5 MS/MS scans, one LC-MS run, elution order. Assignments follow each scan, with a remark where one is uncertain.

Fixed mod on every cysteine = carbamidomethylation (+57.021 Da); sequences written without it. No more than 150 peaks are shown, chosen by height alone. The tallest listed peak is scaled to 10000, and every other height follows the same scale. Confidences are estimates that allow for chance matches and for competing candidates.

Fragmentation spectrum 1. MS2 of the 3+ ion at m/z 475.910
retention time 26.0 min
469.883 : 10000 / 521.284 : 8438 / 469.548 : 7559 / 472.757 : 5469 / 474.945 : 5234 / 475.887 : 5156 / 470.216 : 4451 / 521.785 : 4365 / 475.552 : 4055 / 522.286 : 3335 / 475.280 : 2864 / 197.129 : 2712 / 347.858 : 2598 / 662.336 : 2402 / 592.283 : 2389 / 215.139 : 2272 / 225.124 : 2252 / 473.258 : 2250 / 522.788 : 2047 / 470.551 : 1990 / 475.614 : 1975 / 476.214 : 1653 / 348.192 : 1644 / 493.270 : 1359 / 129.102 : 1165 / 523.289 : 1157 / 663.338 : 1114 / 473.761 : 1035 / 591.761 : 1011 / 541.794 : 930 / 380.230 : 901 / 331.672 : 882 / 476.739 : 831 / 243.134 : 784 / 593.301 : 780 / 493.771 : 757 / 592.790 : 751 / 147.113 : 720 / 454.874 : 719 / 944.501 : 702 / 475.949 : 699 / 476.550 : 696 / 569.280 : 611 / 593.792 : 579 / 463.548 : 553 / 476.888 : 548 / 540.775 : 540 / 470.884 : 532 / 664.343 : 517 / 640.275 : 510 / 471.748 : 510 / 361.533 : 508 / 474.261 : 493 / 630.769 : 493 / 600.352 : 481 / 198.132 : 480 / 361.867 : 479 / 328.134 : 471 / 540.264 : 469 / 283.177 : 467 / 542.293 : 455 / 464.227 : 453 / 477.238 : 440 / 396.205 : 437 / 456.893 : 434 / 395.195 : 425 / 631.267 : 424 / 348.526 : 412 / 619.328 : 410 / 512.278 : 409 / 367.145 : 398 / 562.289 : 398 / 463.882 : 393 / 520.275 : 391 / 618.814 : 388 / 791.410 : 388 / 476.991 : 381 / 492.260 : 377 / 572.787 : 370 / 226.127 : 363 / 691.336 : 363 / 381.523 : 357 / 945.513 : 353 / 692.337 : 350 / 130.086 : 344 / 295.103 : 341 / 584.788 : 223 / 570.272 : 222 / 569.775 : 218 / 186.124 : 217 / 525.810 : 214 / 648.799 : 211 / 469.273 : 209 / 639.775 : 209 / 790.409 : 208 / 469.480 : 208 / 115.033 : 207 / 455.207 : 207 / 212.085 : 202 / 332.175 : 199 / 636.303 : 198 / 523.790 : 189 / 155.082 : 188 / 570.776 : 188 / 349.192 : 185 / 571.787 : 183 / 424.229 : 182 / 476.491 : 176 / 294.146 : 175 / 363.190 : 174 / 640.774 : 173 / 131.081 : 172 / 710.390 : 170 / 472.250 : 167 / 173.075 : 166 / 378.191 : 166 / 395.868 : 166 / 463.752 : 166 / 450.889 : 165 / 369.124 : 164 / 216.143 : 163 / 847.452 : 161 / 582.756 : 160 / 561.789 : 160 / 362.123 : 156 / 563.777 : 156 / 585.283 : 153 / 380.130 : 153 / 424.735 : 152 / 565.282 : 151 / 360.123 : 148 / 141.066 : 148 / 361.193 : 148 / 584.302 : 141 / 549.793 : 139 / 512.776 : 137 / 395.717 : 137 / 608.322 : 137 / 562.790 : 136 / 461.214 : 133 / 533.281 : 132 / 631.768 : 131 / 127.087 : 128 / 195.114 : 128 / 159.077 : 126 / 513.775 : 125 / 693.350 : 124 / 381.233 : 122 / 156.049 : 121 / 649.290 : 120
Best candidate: (pyro)-QLCPPGKPTTSEK
How sure: 90%
Order not fixed by the main ion series: Q1-L2, S11-E12
Peak assignments:
  129.10 y1-H2O
  130.09 y1-NH3
  147.11 y1
  197.13 a2
  198.13 a2 iso1
  225.12 b2
  226.13 b2 iso1
  283.18 internal-PGK
  331.67 y6²⁺
  332.18 y6²⁺ iso1
  347.86 y10³⁺
  348.19 y10³⁺ iso1
  348.53 y10³⁺ iso2
  363.19 y3
  367.15 b3-H2O
  380.23 internal-PPGK
  381.23 internal-PPGK iso1
  395.72 y7²⁺
  424.23 y8²⁺
  424.74 y8²⁺ iso1
  463.75 y9-H2O²⁺
  472.76 y9²⁺
  473.26 y9²⁺ iso1
  473.76 y9²⁺ iso2
  474.26 y9²⁺ iso3
  512.28 y10-H2O²⁺
  512.78 y10-H2O²⁺ iso1
  521.28 y10²⁺
  521.79 y10²⁺ iso1
  522.29 y10²⁺ iso2
  522.79 y10²⁺ iso3
  565.28 y5
  662.34 y6
  663.34 y6 iso1
  664.34 y6 iso2
  847.45 y8
  944.50 y9

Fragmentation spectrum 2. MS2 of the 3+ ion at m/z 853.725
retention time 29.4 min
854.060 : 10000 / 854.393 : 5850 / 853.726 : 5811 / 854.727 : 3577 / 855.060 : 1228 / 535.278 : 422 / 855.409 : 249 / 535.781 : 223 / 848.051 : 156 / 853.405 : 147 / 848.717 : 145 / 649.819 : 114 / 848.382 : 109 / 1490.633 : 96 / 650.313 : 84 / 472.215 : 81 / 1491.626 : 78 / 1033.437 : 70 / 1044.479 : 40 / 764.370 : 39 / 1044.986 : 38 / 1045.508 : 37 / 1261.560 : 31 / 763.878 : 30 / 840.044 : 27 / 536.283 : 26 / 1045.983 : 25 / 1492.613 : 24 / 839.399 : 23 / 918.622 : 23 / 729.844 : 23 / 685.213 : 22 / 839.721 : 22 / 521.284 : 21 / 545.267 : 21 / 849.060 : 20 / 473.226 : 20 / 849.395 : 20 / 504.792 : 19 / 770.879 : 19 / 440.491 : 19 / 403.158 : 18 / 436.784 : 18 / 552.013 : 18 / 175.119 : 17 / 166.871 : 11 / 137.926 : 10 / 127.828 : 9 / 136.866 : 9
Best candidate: RAEDFQGNDLDNDPNRGNQVER
How sure: 60%
Peak assignments:
  175.12 y1
  472.22 b4
  535.28 y9²⁺
  535.78 y9²⁺ iso1
  536.28 y9²⁺ iso2
  649.82 y11²⁺
  763.88 y13²⁺
  848.05 p-NH3³⁺
  848.38 p-NH3³⁺ iso1
  848.72 p-NH3³⁺ iso2
  853.73 p³⁺
  854.06 p³⁺ iso1
  854.39 p³⁺ iso2
  854.73 p³⁺ iso3
  1033.44 b9
  1044.48 y18²⁺
  1044.99 y18²⁺ iso1
  1261.56 b11
  1490.63 b13
  1491.63 b13 iso1

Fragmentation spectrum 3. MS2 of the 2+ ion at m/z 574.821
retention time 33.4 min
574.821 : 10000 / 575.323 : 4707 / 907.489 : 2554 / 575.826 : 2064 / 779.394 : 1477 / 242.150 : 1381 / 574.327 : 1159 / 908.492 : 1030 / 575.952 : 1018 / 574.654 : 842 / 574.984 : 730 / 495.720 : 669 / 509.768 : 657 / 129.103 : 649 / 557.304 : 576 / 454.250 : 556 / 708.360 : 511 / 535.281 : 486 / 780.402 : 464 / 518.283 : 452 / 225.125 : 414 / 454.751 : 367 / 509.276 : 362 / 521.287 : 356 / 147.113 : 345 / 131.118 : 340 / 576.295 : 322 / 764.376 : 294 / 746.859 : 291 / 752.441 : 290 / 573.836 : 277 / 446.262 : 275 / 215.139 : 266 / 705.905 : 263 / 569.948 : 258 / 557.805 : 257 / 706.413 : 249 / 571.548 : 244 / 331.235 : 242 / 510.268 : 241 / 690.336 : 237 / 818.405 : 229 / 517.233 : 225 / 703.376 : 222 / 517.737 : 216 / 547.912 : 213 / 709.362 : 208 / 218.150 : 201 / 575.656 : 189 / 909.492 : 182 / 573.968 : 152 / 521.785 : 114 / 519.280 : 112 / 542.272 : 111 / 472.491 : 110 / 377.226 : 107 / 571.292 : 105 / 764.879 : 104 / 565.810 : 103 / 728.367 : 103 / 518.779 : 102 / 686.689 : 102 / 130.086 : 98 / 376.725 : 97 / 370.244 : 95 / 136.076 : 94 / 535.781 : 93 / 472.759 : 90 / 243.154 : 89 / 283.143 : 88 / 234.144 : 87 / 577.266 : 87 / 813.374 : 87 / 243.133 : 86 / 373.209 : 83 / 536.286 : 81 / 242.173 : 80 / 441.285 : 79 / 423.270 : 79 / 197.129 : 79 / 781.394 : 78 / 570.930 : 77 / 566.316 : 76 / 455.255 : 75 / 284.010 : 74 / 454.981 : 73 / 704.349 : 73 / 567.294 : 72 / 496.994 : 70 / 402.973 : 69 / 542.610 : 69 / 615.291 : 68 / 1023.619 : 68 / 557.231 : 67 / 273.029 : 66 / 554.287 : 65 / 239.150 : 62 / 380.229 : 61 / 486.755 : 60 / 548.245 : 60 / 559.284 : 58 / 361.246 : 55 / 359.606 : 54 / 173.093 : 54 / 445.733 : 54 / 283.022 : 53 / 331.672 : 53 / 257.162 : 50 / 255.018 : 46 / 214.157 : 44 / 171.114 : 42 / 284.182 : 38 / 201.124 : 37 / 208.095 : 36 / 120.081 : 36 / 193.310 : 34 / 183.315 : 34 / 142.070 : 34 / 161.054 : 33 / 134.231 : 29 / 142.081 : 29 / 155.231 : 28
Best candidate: IQKAFDDIAK
How sure: 99%
Order not fixed by the main ion series: F5-D6
Peak assignments:
  120.08 F immonium
  129.10 y1-H2O
  130.09 y1-NH3
  147.11 y1
  201.12 y2-NH3
  214.16 a2
  218.15 y2
  225.13 b2-NH3
  242.15 b2
  243.15 b2 iso1
  257.16 internal-QK
  331.24 y3
  370.24 b3
  423.27 b4-H2O
  441.29 b4
  445.73 y8-NH3²⁺
  446.26 y4
  454.25 y8²⁺
  454.75 y8²⁺ iso1
  455.26 y8²⁺ iso2
  509.28 y9-H2O²⁺
  509.77 y9-NH3²⁺
  510.27 y9-NH3²⁺ iso1
  518.28 y9²⁺
  565.81 p-H2O²⁺
  566.32 p-H2O²⁺ iso1
  574.82 p²⁺
  575.32 p²⁺ iso1
  575.83 p²⁺ iso2
  703.38 b6
  708.36 y6
  709.36 y6 iso1
  779.39 y7
  780.40 y7 iso1
  818.41 b7
  907.49 y8
  908.49 y8 iso1
  909.49 y8 iso2

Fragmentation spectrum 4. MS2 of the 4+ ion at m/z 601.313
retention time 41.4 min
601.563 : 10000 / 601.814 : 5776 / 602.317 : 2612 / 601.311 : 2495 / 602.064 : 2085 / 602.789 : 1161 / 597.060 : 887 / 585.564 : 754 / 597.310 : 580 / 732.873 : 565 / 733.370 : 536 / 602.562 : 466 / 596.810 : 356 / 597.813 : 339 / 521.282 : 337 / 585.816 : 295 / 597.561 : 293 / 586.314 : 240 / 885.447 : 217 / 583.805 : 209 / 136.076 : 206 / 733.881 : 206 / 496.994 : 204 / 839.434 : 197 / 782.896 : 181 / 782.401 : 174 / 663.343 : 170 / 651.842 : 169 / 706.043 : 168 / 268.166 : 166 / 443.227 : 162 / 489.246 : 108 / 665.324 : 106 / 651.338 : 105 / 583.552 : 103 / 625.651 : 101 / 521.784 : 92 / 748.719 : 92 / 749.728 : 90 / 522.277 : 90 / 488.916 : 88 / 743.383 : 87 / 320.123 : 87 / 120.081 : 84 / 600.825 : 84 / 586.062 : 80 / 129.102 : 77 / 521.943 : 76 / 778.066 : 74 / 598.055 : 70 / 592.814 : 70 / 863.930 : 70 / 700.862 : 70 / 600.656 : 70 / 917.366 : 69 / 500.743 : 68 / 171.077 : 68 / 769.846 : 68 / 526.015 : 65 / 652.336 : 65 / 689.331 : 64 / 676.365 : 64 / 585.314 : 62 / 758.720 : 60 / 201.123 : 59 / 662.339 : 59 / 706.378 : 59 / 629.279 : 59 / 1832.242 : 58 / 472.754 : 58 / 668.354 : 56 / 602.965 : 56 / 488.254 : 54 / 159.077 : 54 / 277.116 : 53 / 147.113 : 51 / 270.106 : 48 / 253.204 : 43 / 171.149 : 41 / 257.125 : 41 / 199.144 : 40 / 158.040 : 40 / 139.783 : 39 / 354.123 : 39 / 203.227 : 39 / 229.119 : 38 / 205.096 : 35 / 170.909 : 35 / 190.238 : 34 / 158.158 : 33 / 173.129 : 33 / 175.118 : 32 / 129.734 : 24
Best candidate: ASEKIFYVYMKRKYEAM(ox)TK
How sure: 90%
Taxon: Homo sapiens | Order not fixed by the main ion series: E3-F6, K11-T18
Peak assignments:
  120.08 F immonium
  129.10 y1-H2O
  136.08 Y immonium
  147.11 y1
  159.08 b2
  270.11 b3-H2O
  488.92 y11³⁺
  489.25 y11³⁺ iso1
  521.94 y12³⁺
  522.28 internal-VYMK
  583.55 y18⁴⁺
  583.81 y18⁴⁺ iso1
  585.31 p-CH4SO⁴⁺
  585.82 y9²⁺
  586.31 y9²⁺ iso1
  596.81 p-H2O⁴⁺
  597.06 p-NH3⁴⁺
  597.31 p-NH3⁴⁺ iso1
  597.56 p-NH3⁴⁺ iso2
  597.81 p-NH3⁴⁺ iso3
  601.31 p⁴⁺
  651.34 y10²⁺
  676.37 b6
  732.87 y11²⁺
  733.37 y11²⁺ iso1
  748.72 y17³⁺
  782.40 y12²⁺
  782.90 y12²⁺ iso1
  839.43 b7
  863.93 y13²⁺

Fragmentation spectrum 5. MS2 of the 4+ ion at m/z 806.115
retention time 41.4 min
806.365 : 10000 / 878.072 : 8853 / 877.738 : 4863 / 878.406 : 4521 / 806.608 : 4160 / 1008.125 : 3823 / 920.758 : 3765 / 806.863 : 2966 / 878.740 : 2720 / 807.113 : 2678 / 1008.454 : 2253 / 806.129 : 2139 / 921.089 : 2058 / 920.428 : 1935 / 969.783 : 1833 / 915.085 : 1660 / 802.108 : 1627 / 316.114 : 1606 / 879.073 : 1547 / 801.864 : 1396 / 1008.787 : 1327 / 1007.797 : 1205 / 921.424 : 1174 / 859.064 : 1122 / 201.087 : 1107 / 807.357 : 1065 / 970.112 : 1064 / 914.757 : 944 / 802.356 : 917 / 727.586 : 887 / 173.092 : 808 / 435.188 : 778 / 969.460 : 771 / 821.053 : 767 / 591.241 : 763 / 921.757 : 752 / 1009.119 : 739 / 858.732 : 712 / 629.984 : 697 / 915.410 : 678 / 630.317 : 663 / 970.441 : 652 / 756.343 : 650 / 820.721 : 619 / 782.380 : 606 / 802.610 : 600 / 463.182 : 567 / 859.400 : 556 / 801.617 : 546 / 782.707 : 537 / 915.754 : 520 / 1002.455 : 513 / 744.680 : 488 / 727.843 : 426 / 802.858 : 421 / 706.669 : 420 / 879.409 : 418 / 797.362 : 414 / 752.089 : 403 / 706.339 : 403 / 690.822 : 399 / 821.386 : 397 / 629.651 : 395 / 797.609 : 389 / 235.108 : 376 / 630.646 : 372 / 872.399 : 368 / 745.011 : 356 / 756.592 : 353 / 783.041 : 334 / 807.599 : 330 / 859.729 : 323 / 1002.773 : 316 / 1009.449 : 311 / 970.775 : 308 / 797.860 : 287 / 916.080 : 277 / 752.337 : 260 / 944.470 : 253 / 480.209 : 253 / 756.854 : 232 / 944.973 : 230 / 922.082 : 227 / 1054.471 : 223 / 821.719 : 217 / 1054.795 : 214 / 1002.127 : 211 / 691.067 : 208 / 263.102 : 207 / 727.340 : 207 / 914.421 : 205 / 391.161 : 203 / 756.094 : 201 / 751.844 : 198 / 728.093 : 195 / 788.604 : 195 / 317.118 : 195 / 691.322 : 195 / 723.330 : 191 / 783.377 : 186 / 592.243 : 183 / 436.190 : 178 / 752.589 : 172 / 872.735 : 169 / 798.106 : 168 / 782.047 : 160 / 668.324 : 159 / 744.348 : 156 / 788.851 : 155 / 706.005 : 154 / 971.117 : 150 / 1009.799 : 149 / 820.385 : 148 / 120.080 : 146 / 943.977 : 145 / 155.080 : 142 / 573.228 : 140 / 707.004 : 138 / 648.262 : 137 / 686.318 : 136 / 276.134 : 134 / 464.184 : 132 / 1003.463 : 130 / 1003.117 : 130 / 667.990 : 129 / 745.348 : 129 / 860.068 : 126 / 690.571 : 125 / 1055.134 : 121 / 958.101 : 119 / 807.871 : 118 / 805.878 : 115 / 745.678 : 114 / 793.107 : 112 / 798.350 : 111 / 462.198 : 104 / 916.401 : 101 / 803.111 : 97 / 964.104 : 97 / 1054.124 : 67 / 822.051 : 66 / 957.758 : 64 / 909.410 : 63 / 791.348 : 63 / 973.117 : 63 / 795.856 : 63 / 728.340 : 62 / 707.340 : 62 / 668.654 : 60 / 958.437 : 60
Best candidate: AEDFQGNDLDN(deam)DPNRGNQVERPQMTFGR
How sure: 20%
Competing matches: AEDFQGN(deam)DLDNDPNRGNQVERPQMTFGR (prob. 20%); AEDFQGNDLDNDPN(deam)RGNQVERPQMTFGR (prob. 10%); AEDFQGNDLDNDPNRGN(deam)QVERPQMTFGR (prob. 10%)
Localization is not certain.
Peak assignments for the first candidate:
  120.08 F immonium
  173.09 a2
  201.09 b2
  316.11 b3
  317.12 b3 iso1
  391.16 internal-DFQ
  435.19 a4
  436.19 a4 iso1
  463.18 b4
  464.18 b4 iso1
  573.23 b5-H2O
  591.24 b5
  592.24 b5 iso1
  629.65 y16³⁺
  629.98 y16³⁺ iso1
  630.32 y16³⁺ iso2
  630.65 y16³⁺ iso3
  648.26 b6
  667.99 y17³⁺
  668.32 y17³⁺ iso1
  668.65 y17³⁺ iso2
  706.34 y18³⁺
  706.67 y18³⁺ iso1
  707.00 y18³⁺ iso2
  707.34 y18³⁺ iso3
  727.34 y25⁴⁺
  744.68 y19³⁺
  745.01 y19³⁺ iso1
  745.35 y19³⁺ iso2
  745.68 y19³⁺ iso3
  756.09 y26⁴⁺
  756.34 y26⁴⁺ iso1
  756.59 y26⁴⁺ iso2
  782.38 y20³⁺
  801.62 p-H2O⁴⁺
  801.86 p-NH3⁴⁺
  802.11 p-NH3⁴⁺ iso1
  802.36 p-NH3⁴⁺ iso2
  802.61 p-NH3⁴⁺ iso3
  820.72 y21³⁺
  821.05 y21³⁺ iso1
  821.39 y21³⁺ iso2
  821.72 y21³⁺ iso3
  858.73 y22³⁺
  859.06 y22³⁺ iso1
  859.40 y22³⁺ iso2
  859.73 y22³⁺ iso3
  877.74 y23³⁺
  878.07 y23³⁺ iso1
  878.41 y23³⁺ iso2
  878.74 y23³⁺ iso3
  920.43 y24³⁺
  920.76 y24³⁺ iso1
  921.09 y24³⁺ iso2
  921.42 y24³⁺ iso3
  943.98 y16²⁺
  969.46 y25³⁺
  1007.80 y26³⁺
  1008.13 y26³⁺ iso1
  1008.45 y26³⁺ iso2
  1008.79 y26³⁺ iso3

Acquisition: The origin of the sample is Homo sapiens. Peptides were generated by digestion with trypsin. Fragmentation by HCD.